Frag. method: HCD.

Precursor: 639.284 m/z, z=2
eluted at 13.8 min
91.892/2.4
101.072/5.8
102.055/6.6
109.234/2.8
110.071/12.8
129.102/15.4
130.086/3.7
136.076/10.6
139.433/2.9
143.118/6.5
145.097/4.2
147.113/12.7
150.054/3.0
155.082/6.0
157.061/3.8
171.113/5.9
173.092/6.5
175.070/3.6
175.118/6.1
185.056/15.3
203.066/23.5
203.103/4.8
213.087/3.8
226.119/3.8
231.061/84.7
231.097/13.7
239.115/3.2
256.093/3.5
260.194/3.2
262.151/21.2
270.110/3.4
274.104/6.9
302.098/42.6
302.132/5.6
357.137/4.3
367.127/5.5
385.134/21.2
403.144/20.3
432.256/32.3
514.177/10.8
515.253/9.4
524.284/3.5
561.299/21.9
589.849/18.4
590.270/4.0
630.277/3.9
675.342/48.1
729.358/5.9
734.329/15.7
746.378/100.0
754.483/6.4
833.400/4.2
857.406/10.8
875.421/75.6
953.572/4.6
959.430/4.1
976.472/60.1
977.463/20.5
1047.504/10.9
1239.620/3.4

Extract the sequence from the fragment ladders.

Neutral precursor mass: 1276.553 Da, from m/z 639.284 at charge 2+.

y series, C-terminal end first, starting from the mass of water plus a proton (19.018):
y1 175.118: +156.100 = R
y2 262.151: +87.033 = S
y4 432.256: +170.105 = a gap that fits A + V, or G + L/I (order open)
y5 561.299: +129.043 = E
y6 675.342: +114.043 = N
y7 746.378: +71.036 = A
y8 875.421: +129.043 = E
y9 976.472: +101.051 = T
y10 1047.504: +71.032 = A
From the last y ion up to MH+: 230.06 = maybe D + D

b series, read from the N-terminus, starting from a proton (1.007):
b2 231.061: +230.054 = maybe D + D
b3 302.098: +71.037 = A
b4 403.144: +101.046 = T

Result: <gap 230.054>ATEANE<gap 170.105>SR, incomplete where a mass is shown.

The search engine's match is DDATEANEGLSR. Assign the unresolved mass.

Gap 230.054 -> DD (230.054)
Gap 170.105 -> GL (170.106)
Its calculated mass is 1276.553 Da, and the precursor gives 1276.553.

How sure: 99%
Assigned peaks: [(102.055, "imm. E"), (143.118, "internal GL-CO"), (145.097, "internal AT-CO"), (155.082, "internal AT-H2O"), (171.113, "internal GL"), (173.092, "internal AT"), (175.118, "y1"), (203.066, "a2"), (203.103, "internal TE-CO"), (213.087, "internal TE-H2O"), (231.061, "b2"), (231.097, "internal TE"), (262.151, "y2"), (274.104, "a3"), (302.098, "b3"), (302.132, "internal ATE"), (385.134, "b4-H2O"), (403.144, "b4"), (432.256, "y4"), (514.177, "b5-H2O"), (515.253, "y10-H2O++"), (561.299, "y5"), (630.277, "precursor-H2O++"), (675.342, "y6"), (729.358, "y7-NH3"), (746.378, "y7"), (857.406, "y8-H2O"), (875.421, "y8"), (976.472, "y9"), (1047.504, "y10")]